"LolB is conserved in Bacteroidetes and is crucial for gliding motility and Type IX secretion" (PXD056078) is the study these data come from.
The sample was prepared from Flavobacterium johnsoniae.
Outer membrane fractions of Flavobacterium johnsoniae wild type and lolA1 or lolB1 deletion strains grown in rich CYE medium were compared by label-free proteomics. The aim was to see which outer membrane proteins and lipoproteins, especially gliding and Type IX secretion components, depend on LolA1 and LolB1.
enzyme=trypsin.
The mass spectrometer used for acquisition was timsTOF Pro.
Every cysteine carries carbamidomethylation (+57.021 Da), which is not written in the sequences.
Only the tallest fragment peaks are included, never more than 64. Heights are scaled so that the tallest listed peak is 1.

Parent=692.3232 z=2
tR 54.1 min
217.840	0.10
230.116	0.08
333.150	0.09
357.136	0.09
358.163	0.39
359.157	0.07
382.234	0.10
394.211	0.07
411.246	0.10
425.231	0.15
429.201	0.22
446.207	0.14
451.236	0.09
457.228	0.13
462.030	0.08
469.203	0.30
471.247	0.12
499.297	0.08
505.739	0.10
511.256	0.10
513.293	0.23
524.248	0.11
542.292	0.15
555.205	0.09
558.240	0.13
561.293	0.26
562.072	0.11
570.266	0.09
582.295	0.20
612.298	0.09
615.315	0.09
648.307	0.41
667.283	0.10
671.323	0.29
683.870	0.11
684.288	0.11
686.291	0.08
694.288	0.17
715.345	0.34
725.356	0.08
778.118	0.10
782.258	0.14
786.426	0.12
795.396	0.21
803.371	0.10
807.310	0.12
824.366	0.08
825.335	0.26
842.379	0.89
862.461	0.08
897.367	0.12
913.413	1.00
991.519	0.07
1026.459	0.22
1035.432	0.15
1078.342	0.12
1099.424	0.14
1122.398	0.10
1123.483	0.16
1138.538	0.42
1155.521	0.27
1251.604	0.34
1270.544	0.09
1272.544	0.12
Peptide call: unidentified
Precursor neutral mass: 1382.632 Da